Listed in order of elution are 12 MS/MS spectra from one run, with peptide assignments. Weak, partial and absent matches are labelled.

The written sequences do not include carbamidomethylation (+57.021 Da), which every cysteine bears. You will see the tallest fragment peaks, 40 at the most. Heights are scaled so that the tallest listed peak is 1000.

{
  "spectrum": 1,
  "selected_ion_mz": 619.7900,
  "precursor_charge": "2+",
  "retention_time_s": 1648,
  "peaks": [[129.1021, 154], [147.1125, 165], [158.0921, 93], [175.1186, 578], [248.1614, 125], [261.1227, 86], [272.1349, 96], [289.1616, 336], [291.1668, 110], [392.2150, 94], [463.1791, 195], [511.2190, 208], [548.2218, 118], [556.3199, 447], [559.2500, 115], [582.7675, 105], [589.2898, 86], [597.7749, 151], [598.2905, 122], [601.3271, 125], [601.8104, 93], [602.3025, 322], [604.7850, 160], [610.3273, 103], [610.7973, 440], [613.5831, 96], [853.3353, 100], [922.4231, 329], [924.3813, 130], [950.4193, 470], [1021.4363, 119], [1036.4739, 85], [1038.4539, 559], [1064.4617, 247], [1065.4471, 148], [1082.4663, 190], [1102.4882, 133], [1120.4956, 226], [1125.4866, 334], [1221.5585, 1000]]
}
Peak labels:
| m/z | ion |
|---|---|
| 175.12 | y1 +R |
| 289.16 | y2 +N |
| 1038.45 | y9 |
| 1125.49 | y10 +S |
| 950.42 | b9 |
| 1064.46 | b10 +N |
| 158.09 | y1-NH3 |
| 272.13 | y2-NH3 |
| 853.34 | y7-NH3 |
| 924.38 | y8-NH3 |
| 1021.44 | y9-NH3 |
| 511.22 | y9-NH3++ |
| 922.42 | a9 |
Sequences that fit:
- LSPATNTNENR with a sodium ion in place of a proton (+21.982 Da) (unlocalised) (0.40)
- another sequence or form (0.60)
Neutral mass: 1237.565 Da

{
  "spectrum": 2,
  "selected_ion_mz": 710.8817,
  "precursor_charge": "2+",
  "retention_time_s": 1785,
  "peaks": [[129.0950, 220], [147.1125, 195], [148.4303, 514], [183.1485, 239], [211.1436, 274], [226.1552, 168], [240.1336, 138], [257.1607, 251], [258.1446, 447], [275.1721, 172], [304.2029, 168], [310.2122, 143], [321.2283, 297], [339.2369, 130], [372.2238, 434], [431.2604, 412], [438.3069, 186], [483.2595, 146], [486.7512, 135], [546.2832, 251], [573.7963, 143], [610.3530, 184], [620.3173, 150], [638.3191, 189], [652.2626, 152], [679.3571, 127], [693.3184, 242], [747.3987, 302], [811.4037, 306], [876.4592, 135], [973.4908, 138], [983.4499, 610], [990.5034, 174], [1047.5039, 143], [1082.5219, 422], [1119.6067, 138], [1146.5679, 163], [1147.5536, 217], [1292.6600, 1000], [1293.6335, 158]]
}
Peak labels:
| m/z | ion |
|---|---|
| 147.11 | y1 +K |
| 275.17 | y2 +Q |
| 431.26 | y4 +GV |
| 546.28 | y5 +N[+0.9840] |
| 811.40 | y7 +HQ |
| 983.45 | y9 +GD |
| 1082.52 | y10 +V |
| 1292.66 | y12 +PL |
| 226.16 | b2 +KP |
| 339.24 | b3 +L |
| 438.31 | b4 +V |
| 610.35 | b6 +GD |
| 990.50 | b9 +HQN[+0.9840] |
| 1047.50 | b10 +G |
| 573.80 | b11++ +V |
| 257.16 | y2-H2O |
| 258.14 | y2-NH3 |
| 638.32 | y12-NH3++ |
| 321.23 | b3-H2O |
| 486.75 | b9-H2O++ |
| 183.15 | int. PL-CO |
| 211.14 | int. PL |
| 310.21 | int. PLV |
Sequences that fit:
- KPLVGDHQN[+0.9840]GVQK (0.99)
Neutral mass: 1419.749 Da

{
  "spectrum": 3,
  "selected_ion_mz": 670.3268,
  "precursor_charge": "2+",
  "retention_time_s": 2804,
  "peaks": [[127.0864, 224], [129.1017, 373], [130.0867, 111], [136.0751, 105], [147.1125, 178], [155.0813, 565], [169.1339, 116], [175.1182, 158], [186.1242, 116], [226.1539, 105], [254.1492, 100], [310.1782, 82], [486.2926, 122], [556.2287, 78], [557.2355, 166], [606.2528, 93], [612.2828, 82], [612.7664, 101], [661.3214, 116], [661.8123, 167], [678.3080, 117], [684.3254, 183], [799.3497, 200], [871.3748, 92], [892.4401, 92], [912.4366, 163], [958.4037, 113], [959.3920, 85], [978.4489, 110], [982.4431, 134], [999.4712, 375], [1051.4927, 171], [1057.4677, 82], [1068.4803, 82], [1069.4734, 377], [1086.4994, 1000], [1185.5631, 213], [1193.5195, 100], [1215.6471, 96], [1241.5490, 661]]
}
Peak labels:
| m/z | ion |
|---|---|
| 147.11 | y1 +K |
| 799.35 | y7 |
| 912.44 | y8 +I |
| 999.47 | y9 +S |
| 1086.50 | y10 +S |
| 1185.56 | y11 +V |
| 155.08 | b2 +GP |
| 254.15 | b3 +V |
| 678.31 | b7 |
| 978.45 | b10 +VSN |
| 129.10 | y1-H2O |
| 130.09 | y1-NH3 |
| 982.44 | y9-NH3 |
| 1068.48 | y10-H2O |
| 1069.47 | y10-NH3 |
| 127.09 | a2 |
| 226.15 | a3 |
| 661.32 | parent-H2O++ |
| 661.81 | parent-NH3++ |
Sequences that fit:
- GPVSSIDVSNTNK, carrying a sodium ion in place of a proton (+21.982 Da) at an undetermined site (0.90)
Neutral mass: 1338.639 Da

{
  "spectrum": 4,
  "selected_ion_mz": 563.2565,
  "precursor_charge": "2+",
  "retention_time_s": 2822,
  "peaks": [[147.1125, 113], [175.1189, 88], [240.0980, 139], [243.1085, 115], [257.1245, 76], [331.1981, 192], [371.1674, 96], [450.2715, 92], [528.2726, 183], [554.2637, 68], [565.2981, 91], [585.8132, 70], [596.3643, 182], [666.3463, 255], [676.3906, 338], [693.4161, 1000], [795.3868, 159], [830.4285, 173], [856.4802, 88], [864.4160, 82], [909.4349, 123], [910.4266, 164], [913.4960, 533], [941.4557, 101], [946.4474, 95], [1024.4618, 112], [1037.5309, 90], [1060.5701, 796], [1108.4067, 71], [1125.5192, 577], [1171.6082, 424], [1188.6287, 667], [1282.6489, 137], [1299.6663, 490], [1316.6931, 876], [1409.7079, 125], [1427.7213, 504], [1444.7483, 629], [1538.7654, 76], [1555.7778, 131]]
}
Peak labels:
| m/z | ion |
|---|---|
| 147.11 | y1 +K |
| 450.27 | y4 +GFV |
| 565.30 | y5 +D |
| 666.35 | y6 +T |
| 795.39 | y7 +E |
| 909.43 | y8 +N |
| 1024.46 | y9 +N[+0.9840] |
Sequences that fit:
- TN[+0.9840]NETDGFVK (0.85)
- TNN[+0.9840]ETDGFVK (0.05)
Neutral mass: 1124.498 Da

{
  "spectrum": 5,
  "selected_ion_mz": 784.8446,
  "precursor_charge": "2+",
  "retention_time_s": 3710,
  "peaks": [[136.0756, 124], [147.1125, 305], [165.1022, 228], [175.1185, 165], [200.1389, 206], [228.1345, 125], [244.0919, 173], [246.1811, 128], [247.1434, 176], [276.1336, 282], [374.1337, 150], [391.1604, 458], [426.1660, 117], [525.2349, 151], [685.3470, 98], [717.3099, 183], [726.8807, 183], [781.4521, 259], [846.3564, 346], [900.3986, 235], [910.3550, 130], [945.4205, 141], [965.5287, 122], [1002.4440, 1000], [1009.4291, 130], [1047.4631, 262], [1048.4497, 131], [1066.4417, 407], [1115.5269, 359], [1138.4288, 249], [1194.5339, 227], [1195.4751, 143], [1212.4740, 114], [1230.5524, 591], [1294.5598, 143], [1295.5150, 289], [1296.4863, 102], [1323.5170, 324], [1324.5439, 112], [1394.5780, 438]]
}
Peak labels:
| m/z | ion |
|---|---|
| 147.11 | y1 +K |
| 246.18 | y2 +V |
| 900.40 | y9 |
| 1047.46 | y10 +F |
| 1194.53 | y11 +F |
| 1138.43 | b11 |
| 1195.48 | b12 +G |
| 1323.52 | b13 +Q |
| 1295.52 | a13 |
Sequences that fit:
- SGTEFFSASSDGQVK + a sodium ion in place of a proton (+21.982 Da) (site open) (0.90)
Neutral mass: 1567.675 Da

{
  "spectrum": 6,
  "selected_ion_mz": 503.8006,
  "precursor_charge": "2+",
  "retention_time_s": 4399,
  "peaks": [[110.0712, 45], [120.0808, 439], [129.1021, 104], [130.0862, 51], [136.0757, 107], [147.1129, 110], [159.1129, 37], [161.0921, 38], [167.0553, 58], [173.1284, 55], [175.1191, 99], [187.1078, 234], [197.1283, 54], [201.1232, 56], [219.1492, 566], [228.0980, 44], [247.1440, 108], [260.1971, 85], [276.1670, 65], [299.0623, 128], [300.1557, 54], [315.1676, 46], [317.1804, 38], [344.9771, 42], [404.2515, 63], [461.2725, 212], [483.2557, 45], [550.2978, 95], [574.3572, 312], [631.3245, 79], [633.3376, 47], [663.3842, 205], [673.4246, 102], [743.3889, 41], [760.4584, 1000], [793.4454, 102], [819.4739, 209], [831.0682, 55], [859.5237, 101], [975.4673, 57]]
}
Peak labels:
| m/z | ion |
|---|---|
| 147.11 | y1 +K |
| 260.20 | y2 +L |
| 404.25 | y4 +GS |
| 461.27 | y5 +G |
| 574.36 | y6 +L |
| 673.42 | y7 +V |
| 760.46 | y8 +S |
| 859.52 | y9 +V |
| 247.14 | b2 +FV |
| 129.10 | y1-H2O |
| 130.09 | y1-NH3 |
| 219.15 | a2 |
| 159.11 | int. VS-CO |
| 173.13 | int. SL-CO |
| 187.11 | int. VS |
| 201.12 | int. SL |
| 315.17 | int. LGGS |
| 120.08 | immonium F |
Sequences that fit:
- FVSVLGGSLK (0.75)
- another sequence or form (0.25)
Neutral mass: 1005.587 Da

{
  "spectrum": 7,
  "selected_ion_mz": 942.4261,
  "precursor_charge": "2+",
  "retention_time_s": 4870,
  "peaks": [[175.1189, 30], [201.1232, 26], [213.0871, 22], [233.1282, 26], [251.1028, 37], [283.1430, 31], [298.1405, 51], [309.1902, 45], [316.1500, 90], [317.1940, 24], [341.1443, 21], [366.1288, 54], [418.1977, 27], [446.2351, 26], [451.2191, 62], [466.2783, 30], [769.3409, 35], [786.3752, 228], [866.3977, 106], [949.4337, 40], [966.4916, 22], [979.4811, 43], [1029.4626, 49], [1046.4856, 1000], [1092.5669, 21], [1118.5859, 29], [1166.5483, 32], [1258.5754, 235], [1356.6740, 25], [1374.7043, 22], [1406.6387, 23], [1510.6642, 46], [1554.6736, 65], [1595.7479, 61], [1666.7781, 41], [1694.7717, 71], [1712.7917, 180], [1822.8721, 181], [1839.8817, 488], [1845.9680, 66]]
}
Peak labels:
| m/z | ion |
|---|---|
| 175.12 | y1 +R |
| 317.19 | y3 +AA |
| 446.24 | y4 +E |
| 786.38 | y7 +PNE |
| 949.43 | y8 +Y |
| 1046.49 | y9 +P |
| 1258.58 | y11 +PN[+0.9840] |
| 201.12 | b2 +LS |
| 316.15 | b3 +D |
| 769.34 | y7-NH3 |
| 1029.46 | y9-NH3 |
| 298.14 | b3-H2O |
| 213.09 | int. PN[+0.9840] |
| 341.14 | int. PNE |
| 366.13 | int. SDY |
Sequences that fit:
- LSDYFPN[+0.9840]PYPNEEAAR (0.90)
Neutral mass: 1882.838 Da

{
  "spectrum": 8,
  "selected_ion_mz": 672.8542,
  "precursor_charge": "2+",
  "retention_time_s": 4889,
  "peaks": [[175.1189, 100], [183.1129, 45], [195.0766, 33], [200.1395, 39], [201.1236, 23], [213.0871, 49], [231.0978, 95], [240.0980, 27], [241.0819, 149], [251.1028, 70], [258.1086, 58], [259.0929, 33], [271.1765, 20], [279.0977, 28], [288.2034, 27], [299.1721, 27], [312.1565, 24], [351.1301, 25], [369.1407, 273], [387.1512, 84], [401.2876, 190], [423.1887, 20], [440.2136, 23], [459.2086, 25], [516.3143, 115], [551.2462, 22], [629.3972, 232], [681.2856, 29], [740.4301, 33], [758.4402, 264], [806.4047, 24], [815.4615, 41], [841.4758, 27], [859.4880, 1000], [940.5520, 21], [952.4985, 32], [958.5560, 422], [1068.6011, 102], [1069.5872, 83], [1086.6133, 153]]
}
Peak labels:
| m/z | ion |
|---|---|
| 175.12 | y1 +R |
| 288.20 | y2 +L |
| 401.29 | y3 +L |
| 516.31 | y4 +D |
| 629.40 | y5 +L |
| 758.44 | y6 +E |
| 859.49 | y7 +T |
| 958.56 | y8 +V |
| 1086.61 | y9 +Q |
| 259.09 | b2 +Q[+0.9840]E |
| 387.15 | b3 +Q |
| 271.18 | y2-NH3 |
| 740.43 | y6-H2O |
| 841.48 | y7-H2O |
| 940.55 | y8-H2O |
| 1068.60 | y9-H2O |
| 1069.59 | y9-NH3 |
| 241.08 | b2-H2O |
| 369.14 | b3-H2O |
| 231.10 | a2 |
| 183.11 | int. VT-H2O |
| 201.12 | int. VT |
| 240.10 | int. EQ-H2O |
| 258.11 | int. EQ |
| 459.21 | int. TELD |
Sequences that fit:
- Q[+0.9840]EQVTELDLLR (0.99)
Neutral mass: 1343.694 Da

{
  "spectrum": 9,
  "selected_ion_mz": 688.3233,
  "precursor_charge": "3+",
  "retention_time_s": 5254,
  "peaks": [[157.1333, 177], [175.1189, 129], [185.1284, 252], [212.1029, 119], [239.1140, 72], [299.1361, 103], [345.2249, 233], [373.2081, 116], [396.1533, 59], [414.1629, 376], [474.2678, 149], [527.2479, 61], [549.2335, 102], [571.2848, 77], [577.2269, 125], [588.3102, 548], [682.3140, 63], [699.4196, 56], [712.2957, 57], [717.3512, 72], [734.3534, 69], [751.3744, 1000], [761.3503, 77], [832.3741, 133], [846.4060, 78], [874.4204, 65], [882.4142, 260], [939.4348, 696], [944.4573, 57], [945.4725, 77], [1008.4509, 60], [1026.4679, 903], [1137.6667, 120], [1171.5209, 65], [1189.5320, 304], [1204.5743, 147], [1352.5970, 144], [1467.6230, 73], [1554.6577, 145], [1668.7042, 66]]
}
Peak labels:
| m/z | ion |
|---|---|
| 175.12 | y1 +R |
| 345.22 | y3 +GL |
| 474.27 | y4 +Q[+0.9840] |
| 588.31 | y5 +N |
| 751.37 | y6 +Y |
| 882.41 | y7 +M |
| 939.43 | y8 +G |
| 1026.47 | y9 +S |
| 1189.53 | y10 +Y |
| 1352.60 | y11 +Y |
| 1467.62 | y12 +D |
| 1554.66 | y13 +S |
| 1668.70 | y14 +N |
| 185.13 | b2 +AL |
| 571.28 | y5-NH3 |
| 734.35 | y6-NH3 |
| 1008.45 | y9-H2O |
| 1171.52 | y10-H2O |
| 157.13 | a2 |
| 682.31 | parent-H2O+++ |
| 212.10 | int. PN |
| 299.14 | int. PNS |
| 414.16 | int. PNSD |
| 577.23 | int. PNSDY |
Sequences that fit:
- ALLPNSDYYSGMYNQ[+0.9840]GLR (0.95)
Neutral mass: 2061.948 Da

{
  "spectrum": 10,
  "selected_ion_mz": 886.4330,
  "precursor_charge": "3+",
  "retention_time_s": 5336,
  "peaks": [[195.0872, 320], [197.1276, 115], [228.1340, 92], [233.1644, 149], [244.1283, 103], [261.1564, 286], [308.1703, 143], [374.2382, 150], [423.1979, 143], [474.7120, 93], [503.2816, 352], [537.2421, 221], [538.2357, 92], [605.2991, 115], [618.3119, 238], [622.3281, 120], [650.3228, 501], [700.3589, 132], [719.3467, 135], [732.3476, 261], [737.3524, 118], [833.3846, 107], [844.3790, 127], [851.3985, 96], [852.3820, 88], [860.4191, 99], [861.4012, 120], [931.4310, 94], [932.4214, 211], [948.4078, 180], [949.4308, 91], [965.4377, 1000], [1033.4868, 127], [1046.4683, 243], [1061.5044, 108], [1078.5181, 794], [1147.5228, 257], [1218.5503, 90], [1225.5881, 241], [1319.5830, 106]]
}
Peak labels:
| m/z | ion |
|---|---|
| 261.16 | y2 +NK |
| 374.24 | y3 +L |
| 503.28 | y4 +E |
| 618.31 | y5 +N[+0.9840] |
| 732.35 | y6 +N |
| 861.40 | y7 +E |
| 932.42 | y8 +A |
| 1046.47 | y9 +N |
| 1147.52 | y10 +T |
| 1218.55 | y11 +A |
| 1319.58 | y12 +T |
| 195.09 | b2 +GH |
| 308.17 | b3 +L |
| 423.20 | b4 +D |
| 537.24 | b5 +N |
| 650.32 | b6 +I |
| 737.35 | b7 +S |
| 851.40 | b8 +N |
| 965.44 | b9 +N |
| 1078.52 | b10 +L |
| 1225.59 | b11 +F |
| 244.13 | y2-NH3 |
| 844.38 | y7-NH3 |
| 719.35 | b7-H2O |
| 833.38 | b8-H2O |
| 948.41 | b9-NH3 |
| 474.71 | b9-NH3++ |
| 1061.50 | b10-NH3 |
| 622.33 | a6 |
| 228.13 | int. NI |
Sequences that fit:
- GHLDNISNNLFLTATNAENN[+0.9840]ELNK (0.90)
- GHLDNISNNLFLTATNAEN[+0.9840]NELNK (0.05)
Neutral mass: 2656.277 Da

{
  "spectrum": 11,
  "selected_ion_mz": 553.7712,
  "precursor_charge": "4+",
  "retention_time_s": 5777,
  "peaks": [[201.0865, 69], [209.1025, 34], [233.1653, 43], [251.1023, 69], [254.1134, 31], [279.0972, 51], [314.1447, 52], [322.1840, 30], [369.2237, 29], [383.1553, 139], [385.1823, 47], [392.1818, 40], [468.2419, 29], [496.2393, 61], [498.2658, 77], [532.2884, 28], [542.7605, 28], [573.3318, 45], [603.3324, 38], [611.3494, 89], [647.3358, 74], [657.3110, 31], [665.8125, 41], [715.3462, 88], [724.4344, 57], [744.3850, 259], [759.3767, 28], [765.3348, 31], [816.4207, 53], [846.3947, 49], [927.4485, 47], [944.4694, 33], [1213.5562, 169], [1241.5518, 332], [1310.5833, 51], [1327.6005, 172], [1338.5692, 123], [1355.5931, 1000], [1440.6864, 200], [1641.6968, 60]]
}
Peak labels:
| m/z | ion |
|---|---|
| 647.34 | y6 |
| 744.39 | y7 +P |
| 765.33 | y13++ |
| 1241.55 | b11 |
| 1355.59 | b12 +N |
| 1338.57 | b12-NH3 |
| 1213.56 | a11 |
| 1327.60 | a12 |
Sequences that fit:
- ANVTALLPMYENLPSENAVK plus a calcium ion in place of two protons (+37.947 Da), site not determined (0.35)
- another sequence or form (0.65)
Neutral mass: 2211.056 Da

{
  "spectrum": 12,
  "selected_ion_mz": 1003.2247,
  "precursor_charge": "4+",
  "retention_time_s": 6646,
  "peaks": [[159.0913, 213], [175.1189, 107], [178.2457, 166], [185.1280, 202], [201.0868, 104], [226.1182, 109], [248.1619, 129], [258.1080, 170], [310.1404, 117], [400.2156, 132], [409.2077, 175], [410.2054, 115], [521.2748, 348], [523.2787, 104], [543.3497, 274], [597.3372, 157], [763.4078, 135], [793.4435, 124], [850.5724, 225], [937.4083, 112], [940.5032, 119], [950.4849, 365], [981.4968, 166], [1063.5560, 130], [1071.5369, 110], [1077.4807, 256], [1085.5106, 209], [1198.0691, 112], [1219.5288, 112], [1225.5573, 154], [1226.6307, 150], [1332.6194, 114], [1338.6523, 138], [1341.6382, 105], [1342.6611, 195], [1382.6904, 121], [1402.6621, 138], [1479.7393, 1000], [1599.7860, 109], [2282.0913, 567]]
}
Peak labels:
| m/z | ion |
|---|---|
| 543.35 | y5 |
| 793.44 | y7 +SY |
| 940.50 | y8 +F |
| 1071.54 | y9 +M |
| 1382.69 | y12 +PDV |
| 1479.74 | y13 +P |
| 1332.62 | b12 |
| 1402.66 | b13-NH3 |
| 226.12 | int. GAP |
| 159.09 | immonium W |
Sequences that fit:
- TLWQGTKPGEYASMGVWSDGSYGAPPDVMFSYPVTVK as its M+1 isotope (0.45)
- TLWQ[+0.9840]GTKPGEYASMGVWSDGSYGAPPDVMFSYPVTVK (0.15)
- another sequence or form (0.40)
Neutral mass: 4008.870 Da (M+1 peak)

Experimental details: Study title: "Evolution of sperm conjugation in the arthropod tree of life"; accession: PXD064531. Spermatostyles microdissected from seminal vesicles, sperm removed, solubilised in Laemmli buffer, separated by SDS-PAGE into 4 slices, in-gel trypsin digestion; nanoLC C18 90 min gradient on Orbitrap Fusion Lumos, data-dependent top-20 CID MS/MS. Proteins were digested with trypsin. The mass spectrometer used for acquisition was Orbitrap Fusion Lumos.